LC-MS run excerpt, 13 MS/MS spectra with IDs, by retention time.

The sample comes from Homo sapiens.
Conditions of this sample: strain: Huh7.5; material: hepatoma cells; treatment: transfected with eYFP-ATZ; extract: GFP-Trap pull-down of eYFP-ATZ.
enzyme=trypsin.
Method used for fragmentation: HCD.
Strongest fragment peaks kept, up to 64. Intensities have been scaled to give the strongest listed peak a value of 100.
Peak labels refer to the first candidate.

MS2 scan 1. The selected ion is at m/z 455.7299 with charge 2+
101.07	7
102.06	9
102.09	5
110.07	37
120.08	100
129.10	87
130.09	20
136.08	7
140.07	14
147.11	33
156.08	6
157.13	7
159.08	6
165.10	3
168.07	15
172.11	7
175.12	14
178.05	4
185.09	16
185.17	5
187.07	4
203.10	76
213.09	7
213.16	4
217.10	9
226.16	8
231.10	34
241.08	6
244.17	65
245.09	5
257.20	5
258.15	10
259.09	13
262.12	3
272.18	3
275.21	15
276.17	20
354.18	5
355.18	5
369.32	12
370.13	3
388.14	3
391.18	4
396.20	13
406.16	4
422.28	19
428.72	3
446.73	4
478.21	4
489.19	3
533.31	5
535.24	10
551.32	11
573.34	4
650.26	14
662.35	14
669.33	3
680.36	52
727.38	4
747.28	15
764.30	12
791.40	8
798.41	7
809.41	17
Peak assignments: y1 = 147.11, y2 = 275.21, y3 = 422.28, y4 = 551.32, y5 = 680.36, y6 = 809.41, b2 = 231.10, b4 = 489.19, y1-H2O = 129.10, y1-NH3 = 130.09, y2-H2O = 257.20, y4-H2O = 533.31, y5-H2O = 662.35, y6-H2O = 791.40, y6-H2O^2 = 396.20, b2-H2O = 213.09, a2 = 203.10, prec-H2O^2 = 446.73, internal EE-H2O = 241.08, internal EE = 259.09, internal FK = 276.17, internal EEF = 406.16, imm E = 102.06, imm F = 120.08
Top candidate: TEEEFKK [99%]
Mods: none
Mass error: +1.0 ppm

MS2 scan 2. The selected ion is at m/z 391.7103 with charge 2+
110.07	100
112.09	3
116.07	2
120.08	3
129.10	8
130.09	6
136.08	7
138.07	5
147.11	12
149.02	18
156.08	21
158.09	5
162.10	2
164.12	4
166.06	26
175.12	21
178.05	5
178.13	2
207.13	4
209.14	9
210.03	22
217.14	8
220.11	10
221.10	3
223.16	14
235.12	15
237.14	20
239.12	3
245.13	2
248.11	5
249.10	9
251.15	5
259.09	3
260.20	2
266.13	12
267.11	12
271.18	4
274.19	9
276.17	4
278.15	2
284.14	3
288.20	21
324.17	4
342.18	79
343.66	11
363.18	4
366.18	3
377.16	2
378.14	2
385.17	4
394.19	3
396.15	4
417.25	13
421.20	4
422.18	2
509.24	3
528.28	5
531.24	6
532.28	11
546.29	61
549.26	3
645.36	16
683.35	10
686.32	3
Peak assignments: y1 = 147.11, y6 = 645.36, b2 = 266.13, y1-H2O = 129.10, y1-NH3 = 130.09, b2-H2O = 248.11, b2-NH3 = 249.10, b5-H2O^2 = 245.13, imm H = 110.07
Top candidate: HQAIGEK [85%]
Mods: none
Mass error: -2.8 ppm

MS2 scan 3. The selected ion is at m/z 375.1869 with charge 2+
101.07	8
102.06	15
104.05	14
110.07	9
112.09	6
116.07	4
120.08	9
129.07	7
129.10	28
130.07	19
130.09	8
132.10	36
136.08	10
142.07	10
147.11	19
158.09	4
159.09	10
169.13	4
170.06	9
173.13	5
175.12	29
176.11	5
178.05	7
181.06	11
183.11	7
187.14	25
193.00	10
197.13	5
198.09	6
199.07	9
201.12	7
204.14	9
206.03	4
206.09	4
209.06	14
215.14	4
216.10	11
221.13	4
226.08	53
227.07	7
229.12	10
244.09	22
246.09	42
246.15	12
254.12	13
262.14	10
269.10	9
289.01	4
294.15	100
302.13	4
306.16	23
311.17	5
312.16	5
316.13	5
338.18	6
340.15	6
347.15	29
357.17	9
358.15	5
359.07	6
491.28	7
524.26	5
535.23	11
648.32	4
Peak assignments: y1 = 147.11, y2 = 262.14, y5 = 535.23, y6 = 648.32, b2 = 215.14, y1-H2O = 129.10, y1-NH3 = 130.09, y3-NH3 = 302.13, b2-H2O = 197.13, a2 = 187.14, imm E = 102.06
Top candidate: TLESGDK [90%]
Mods: none
Mass error: -1.4 ppm
Protein match: Titin (TTN, Q8WZ42)
Location: 13517-13523
Protein's organism: Homo sapiens

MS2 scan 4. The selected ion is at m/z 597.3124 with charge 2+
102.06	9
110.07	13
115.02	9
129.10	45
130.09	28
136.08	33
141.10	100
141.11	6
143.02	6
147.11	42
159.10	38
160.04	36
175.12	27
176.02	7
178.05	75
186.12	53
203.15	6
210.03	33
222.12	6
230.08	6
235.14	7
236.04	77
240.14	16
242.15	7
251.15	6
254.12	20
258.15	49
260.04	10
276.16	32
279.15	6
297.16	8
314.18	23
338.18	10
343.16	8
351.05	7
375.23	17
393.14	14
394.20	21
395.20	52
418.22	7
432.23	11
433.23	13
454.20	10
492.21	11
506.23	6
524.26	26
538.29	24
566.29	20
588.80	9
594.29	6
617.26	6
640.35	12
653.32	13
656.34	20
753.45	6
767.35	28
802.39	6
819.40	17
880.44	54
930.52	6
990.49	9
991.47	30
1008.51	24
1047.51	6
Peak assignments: y1 = 147.11, y2 = 276.16, y3 = 375.23, y4 = 538.29, b5 = 656.34, b6 = 819.40, b8 = 1047.51, b8^2 = 524.26, y1-H2O = 129.10, y1-NH3 = 130.09, y2-H2O = 258.15, a1 = 102.06, prec-NH3^2 = 588.80, imm Y = 136.08
Top candidate: EQLREYVEK [95%]
Mods: none
Mass error: +1.2 ppm
Protein match: Symplekin (SYMPK, Q92797)
Location: 743-751
Protein's organism: Homo sapiens

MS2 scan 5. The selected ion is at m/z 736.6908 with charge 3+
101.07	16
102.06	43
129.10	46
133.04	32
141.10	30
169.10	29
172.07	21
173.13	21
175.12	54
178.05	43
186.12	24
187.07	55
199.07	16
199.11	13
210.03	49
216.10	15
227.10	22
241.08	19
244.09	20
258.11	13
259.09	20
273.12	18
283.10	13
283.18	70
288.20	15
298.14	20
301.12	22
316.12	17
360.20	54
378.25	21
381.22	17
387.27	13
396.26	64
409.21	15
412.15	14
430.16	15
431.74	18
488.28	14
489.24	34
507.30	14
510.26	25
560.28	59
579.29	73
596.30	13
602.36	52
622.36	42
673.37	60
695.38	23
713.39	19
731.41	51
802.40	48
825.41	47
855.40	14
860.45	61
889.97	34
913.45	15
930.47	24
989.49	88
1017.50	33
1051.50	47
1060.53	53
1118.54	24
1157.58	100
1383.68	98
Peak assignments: y1 = 175.12, y2 = 288.20, y3 = 387.27, y5 = 602.36, y6 = 731.41, y7 = 860.45, y8 = 989.49, y9 = 1060.53, y10 = 1157.58, y10^2 = 579.29, y12 = 1383.68, y16^2 = 889.97, b3 = 172.07, b4 = 301.12, b5 = 430.16, b9 = 825.41, b11 = 1051.50, b20^2 = 1017.50, y6-H2O = 713.39, b4-H2O = 283.10, b5-H2O = 412.15, a4 = 273.12, internal PA-CO = 141.10, internal PA = 169.10, internal GK = 186.12, internal GE = 187.07, internal EP-CO = 199.11, internal SQ = 216.10, internal EP = 227.10, internal EE-H2O = 241.08, internal GGE = 244.09, internal EE = 259.09, internal PGK = 283.18, internal EPA = 298.14, internal GEE = 316.12, internal PGKL = 396.26, internal PGKLPE = 622.36, imm Q = 101.07, imm E = 102.06
Top candidate: GGGEEPGKLPEPAEEESQVLR [90%]
Mods: none
Mass error: -9.1 ppm
Protein match: Protein lin-28 homolog B (LIN28B, Q6ZN17)
Location: 9-29
Protein's organism: Homo sapiens
Further peaks fit a co-eluting peptide: QPTVTSVC[+57.0215]SETSQELAEGQR (3+, m/z 736.35): y3 = 360.20, y4 = 489.24, y5 = 560.28, y6 = 673.37, y7 = 802.40, y8 = 930.47, y10 = 1118.54

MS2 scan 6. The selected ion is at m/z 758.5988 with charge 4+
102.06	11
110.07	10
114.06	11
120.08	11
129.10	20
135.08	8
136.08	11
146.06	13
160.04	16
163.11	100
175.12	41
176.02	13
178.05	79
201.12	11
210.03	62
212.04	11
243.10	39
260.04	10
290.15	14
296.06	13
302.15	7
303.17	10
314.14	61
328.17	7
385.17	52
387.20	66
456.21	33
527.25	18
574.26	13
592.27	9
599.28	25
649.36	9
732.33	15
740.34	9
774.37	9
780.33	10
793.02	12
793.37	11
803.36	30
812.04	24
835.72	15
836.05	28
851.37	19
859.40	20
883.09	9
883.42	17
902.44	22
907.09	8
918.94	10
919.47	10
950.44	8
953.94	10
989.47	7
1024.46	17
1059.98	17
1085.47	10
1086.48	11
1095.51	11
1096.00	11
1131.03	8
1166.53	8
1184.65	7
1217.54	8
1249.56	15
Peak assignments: y1 = 175.12, y3 = 387.20, y5 = 599.28, y22^3 = 740.34, y25^2 = 1217.54, y25^3 = 812.04, y26^3 = 835.72, y27^3 = 859.40, b1 = 114.06, b2 = 243.10, b3 = 314.14, b4 = 385.17, b5 = 456.21, b6 = 527.25, imm E = 102.06, imm Y = 136.08, y26^3 13C = 836.05
Top candidate: [+42.0106]-AEAAAAAGGTGLGAGASYGSAADRDRDPDPDR [90%]
Mods: acetylation on the N-terminus
Mass error: -0.1 ppm
Protein match: Alkyldihydroxyacetonephosphate synthase, peroxisomal (AGPS, O00116)
Location: 2-33
Protein's organism: Homo sapiens

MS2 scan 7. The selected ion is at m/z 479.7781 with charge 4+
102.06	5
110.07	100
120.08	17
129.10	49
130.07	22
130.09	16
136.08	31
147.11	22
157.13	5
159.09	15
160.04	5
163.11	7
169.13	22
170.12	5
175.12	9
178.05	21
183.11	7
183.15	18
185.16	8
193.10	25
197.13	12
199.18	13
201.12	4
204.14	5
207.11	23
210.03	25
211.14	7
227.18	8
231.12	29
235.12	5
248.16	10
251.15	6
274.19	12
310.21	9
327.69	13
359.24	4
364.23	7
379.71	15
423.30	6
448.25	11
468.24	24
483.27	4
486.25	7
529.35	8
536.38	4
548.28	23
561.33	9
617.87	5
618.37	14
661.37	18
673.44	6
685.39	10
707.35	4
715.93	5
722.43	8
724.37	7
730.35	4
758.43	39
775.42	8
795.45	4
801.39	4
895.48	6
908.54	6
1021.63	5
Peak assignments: y1 = 147.11, y2 = 248.16, y5 = 548.28, y6 = 661.37, y7 = 758.43, y7^2 = 379.71, y8 = 895.48, y8^2 = 448.25, y10^2 = 561.33, y11^2 = 617.87, y13^2 = 715.93, b4 = 486.25, b7 = 795.45, b8 = 908.54, b9 = 1021.63, y1-H2O = 129.10, y1-NH3 = 130.09, b4-H2O = 468.24, a2 = 193.10, internal PV-CO = 169.13, internal PL-CO = 183.15, internal PV = 197.13, internal LL-CO = 199.18, internal PL = 211.14, internal LL = 227.18, internal HP = 235.12, internal LH = 251.15, internal PVL = 310.21, internal LLH = 364.23, internal PVLL = 423.30, internal PVLLL = 536.38, internal PVLLLH = 673.44, imm H = 110.07, imm Y = 136.08, imm W = 159.09
Top candidate: GYKHPVLLLHPLGGWTK [99%]
Mods: none
Mass error: +0.0 ppm
Protein match: Bifunctional 3'-phosphoadenosine 5'-phosphosulfate synthase 2 (PAPSS2, O95340)
Location: 433-449
Protein's organism: Homo sapiens

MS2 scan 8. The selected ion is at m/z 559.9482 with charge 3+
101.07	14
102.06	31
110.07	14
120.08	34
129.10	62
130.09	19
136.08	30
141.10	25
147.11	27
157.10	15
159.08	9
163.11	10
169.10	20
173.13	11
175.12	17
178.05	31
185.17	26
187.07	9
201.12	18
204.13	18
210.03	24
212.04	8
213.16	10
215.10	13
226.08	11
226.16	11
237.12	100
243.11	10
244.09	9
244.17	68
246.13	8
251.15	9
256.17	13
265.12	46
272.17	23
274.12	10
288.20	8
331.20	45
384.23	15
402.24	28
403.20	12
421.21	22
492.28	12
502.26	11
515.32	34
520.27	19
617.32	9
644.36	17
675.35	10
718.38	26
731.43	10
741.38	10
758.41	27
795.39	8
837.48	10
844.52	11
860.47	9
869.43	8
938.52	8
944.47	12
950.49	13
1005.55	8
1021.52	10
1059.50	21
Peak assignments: y1 = 147.11, y2 = 244.17, y3 = 331.20, y4 = 402.24, y5 = 515.32, y6 = 644.36, y7 = 758.41, y9 = 944.47, y10 = 1059.50, b2 = 265.12, b4 = 421.21, b5 = 520.27, y1-H2O = 129.10, y1-NH3 = 130.09, y2-H2O = 226.16, y3-H2O^2 = 157.10, y4-H2O = 384.23, y7-NH3 = 741.38, b4-H2O = 403.20, b5-H2O = 502.26, a2 = 237.12, a5 = 492.28, internal AS = 159.08, internal GE = 187.07, internal VD = 215.10, internal EN-H2O = 226.08, internal EN = 244.09, internal VGV = 256.17, imm E = 102.06, imm Y = 136.08
Top candidate: TYVGVVDGENELASPK [99%]
Mods: none
Mass error: -1.8 ppm
Protein match: Villin-1 (VIL1, P09327)
Location: 206-221
Protein's organism: Homo sapiens

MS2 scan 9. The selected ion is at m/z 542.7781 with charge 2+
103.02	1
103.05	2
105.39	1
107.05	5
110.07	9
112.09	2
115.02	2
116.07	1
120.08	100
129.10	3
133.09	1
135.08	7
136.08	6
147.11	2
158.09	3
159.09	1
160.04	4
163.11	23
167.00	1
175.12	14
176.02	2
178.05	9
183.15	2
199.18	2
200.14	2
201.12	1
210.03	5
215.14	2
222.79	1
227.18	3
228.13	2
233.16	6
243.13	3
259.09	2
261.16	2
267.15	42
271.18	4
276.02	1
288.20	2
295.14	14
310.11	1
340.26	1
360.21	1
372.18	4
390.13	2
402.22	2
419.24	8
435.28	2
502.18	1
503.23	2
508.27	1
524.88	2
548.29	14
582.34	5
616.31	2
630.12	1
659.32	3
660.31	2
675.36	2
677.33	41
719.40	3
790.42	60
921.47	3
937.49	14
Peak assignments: y1 = 175.12, y2 = 288.20, y3 = 419.24, y4 = 548.29, y5 = 677.33, y6 = 790.42, y7 = 937.49, b2 = 295.14, y1-NH3 = 158.09, y2-NH3 = 271.18, y3-NH3 = 402.22, y5-H2O = 659.32, y5-NH3 = 660.31, a2 = 267.15, internal IE-CO = 215.14, internal FI-CO = 233.16, internal IE = 243.13, internal EE = 259.09, internal FI = 261.16, internal IEE = 372.18, internal EEM = 390.13, imm R-NH3 = 112.09, imm F = 120.08
Top candidate: FFIEEMIR [99%]
Mods: none
Mass error: -0.6 ppm
Protein match: UDP-glucose 4-epimerase (GALE, Q14376)
Location: 162-169
Protein's organism: Homo sapiens

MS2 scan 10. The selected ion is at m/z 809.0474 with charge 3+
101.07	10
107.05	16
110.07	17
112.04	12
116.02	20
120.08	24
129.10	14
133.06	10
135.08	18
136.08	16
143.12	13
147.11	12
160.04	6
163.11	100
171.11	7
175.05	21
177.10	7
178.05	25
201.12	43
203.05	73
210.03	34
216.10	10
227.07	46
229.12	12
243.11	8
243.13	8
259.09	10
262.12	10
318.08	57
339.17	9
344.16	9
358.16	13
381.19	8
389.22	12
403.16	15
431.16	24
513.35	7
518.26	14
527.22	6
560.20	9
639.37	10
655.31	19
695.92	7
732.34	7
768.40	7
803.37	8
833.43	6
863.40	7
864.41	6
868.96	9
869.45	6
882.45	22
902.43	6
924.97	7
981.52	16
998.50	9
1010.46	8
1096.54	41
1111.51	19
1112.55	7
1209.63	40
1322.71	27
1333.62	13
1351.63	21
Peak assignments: y1 = 147.11, y3 = 389.22, y4 = 518.26, y5 = 655.31, y6 = 768.40, y7 = 882.45, y8 = 981.52, y9 = 1096.54, y10 = 1209.63, y11 = 1322.71, y14^2 = 833.43, y15^2 = 868.96, b1 = 203.05, b2 = 318.08, b3 = 431.16, b4 = 560.20, y1-H2O = 129.10, y16-NH3^2 = 924.97, b17-NH3^2 = 1010.46, a1 = 175.05, a3 = 403.16, prec-NH3^3 = 803.37, internal DI-CO = 201.12, internal TN = 216.10, internal DI = 229.12, internal NQ = 243.11, internal IE = 243.13, internal EE = 259.09, internal TNQ = 344.16, internal DIE = 358.16, imm Q = 101.07, imm H = 110.07
Top candidate: [+42.0106]-C[+57.0215]DIEEATNQLLDVNLHENQK [99%]
Mods: acetylation on the N-terminus and carbamidomethylation on C1
Mass error: -1.0 ppm
Protein match: tRNA (guanine(6)-N(2))-methyltransferase THUMP3 (THUMPD3, Q9BV44)
Location: 2-21
Protein's organism: Homo sapiens

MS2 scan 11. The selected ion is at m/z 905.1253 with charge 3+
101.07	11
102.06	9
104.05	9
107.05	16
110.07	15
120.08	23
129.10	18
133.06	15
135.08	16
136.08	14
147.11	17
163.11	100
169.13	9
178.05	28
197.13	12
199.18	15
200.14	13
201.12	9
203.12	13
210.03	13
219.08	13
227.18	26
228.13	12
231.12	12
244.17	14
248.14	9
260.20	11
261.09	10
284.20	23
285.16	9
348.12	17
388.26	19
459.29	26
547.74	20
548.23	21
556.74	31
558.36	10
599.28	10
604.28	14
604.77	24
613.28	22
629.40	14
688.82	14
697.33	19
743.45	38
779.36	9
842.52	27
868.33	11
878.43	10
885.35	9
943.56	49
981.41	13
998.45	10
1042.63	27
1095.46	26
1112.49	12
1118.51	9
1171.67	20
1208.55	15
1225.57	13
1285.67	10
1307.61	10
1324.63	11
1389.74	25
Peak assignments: y1 = 147.11, y2 = 260.20, y4 = 388.26, y5 = 459.29, y6 = 558.36, y7 = 629.40, y8 = 743.45, y9 = 842.52, y10 = 943.56, y11 = 1042.63, y12 = 1171.67, y14 = 1389.74, b7 = 885.35, b8 = 998.45, b9 = 1112.49, b9^2 = 556.74, b10 = 1225.57, b10^2 = 613.28, b11 = 1324.63, y1-H2O = 129.10, y13-NH3 = 1285.67, b7-NH3 = 868.33, b8-NH3 = 981.41, b9-NH3 = 1095.46, b9-H2O^2 = 547.74, b9-NH3^2 = 548.23, b10-NH3 = 1208.55, b10-H2O^2 = 604.28, b10-NH3^2 = 604.77, b11-NH3 = 1307.61, b12-H2O^2 = 697.33, a1 = 101.07, a2 = 248.14, internal NI-CO = 200.14, internal VT = 201.12, internal SM = 219.08, internal NI = 228.13, internal ME = 261.09, internal VNA = 285.16, internal SME = 348.12, imm E = 102.06, imm M = 104.05, imm H = 110.07, imm F = 120.08
Top candidate: QFDQDHNINLVSMEVTVNAVAGALK [99%]
Mods: none
Mass error: -0.0 ppm
Protein match: Rho GTPase-activating protein 5 (ARHGAP5, Q13017)
Location: 1311-1335
Protein's organism: Homo sapiens

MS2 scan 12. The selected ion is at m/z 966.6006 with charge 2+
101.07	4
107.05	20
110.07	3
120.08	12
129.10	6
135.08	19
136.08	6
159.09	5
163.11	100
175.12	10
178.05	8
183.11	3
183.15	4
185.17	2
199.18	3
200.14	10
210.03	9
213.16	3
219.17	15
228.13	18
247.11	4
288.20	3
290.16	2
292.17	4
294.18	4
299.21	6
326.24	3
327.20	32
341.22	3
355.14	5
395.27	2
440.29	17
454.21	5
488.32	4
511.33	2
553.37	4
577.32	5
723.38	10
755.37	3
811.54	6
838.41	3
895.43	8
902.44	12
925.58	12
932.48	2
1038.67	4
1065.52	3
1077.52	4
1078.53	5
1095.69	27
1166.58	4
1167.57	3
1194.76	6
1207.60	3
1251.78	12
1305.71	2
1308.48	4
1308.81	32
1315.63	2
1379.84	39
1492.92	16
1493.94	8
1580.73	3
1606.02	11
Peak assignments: y1 = 175.12, y2 = 288.20, y4 = 488.32, y7 = 811.54, y8 = 925.58, y9 = 1038.67, y10 = 1095.69, y11 = 1194.76, y12 = 1251.78, y13 = 1308.81, y14 = 1379.84, y15 = 1492.92, y16 = 1606.02, b2 = 228.13, b3 = 327.20, b4 = 440.29, b5 = 553.37, y9-NH3^2 = 511.33, a2 = 200.14, a3 = 299.21, internal LV-CO = 185.17, internal LV = 213.16, internal LVL = 326.24
Top candidate: NLVLIAGGVGINPLLSILR [99%]
Mods: none
Mass error: -3.4 ppm
Protein match: Oxidoreductase NAD-binding domain-containing protein 1 (OXNAD1, Q96HP4)
Location: 171-189
Protein's organism: Homo sapiens

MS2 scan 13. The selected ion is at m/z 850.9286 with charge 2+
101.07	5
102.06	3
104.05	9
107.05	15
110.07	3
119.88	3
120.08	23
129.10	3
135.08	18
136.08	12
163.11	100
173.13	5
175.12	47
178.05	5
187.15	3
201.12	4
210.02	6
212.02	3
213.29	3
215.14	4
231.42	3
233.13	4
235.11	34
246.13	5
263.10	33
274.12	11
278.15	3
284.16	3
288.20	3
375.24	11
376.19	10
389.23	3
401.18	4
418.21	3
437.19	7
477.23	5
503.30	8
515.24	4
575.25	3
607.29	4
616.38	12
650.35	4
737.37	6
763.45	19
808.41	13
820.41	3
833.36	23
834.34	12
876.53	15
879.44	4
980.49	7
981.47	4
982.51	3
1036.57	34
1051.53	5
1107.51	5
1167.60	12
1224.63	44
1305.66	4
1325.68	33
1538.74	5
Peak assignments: y1 = 175.12, y2 = 288.20, y3 = 375.24, y4 = 503.30, y5 = 616.38, y6 = 763.45, y7 = 876.53, y8 = 1036.57, y9 = 1167.60, y10 = 1224.63, y11 = 1325.68, b2 = 263.10, b3 = 376.19, b4 = 477.23, a2 = 235.11, internal SL-CO = 173.13, internal LT-CO = 187.15, internal SL = 201.12, internal LT = 215.14, internal C[+57.0215]L-CO = 246.13, internal C[+57.0215]L = 274.12, imm Q = 101.07, imm M = 104.05, imm F = 120.08
Top candidate: DFLTGMC[+57.0215]LFLQSLR [99%]
Mods: carbamidomethylation on C7
Mass error: +0.0 ppm
Protein match: Mannose-1-phosphate guanylyltransferase catalytic subunit beta (GMPPB, Q9Y5P6)
Location: 224-237
Protein's organism: Homo sapiens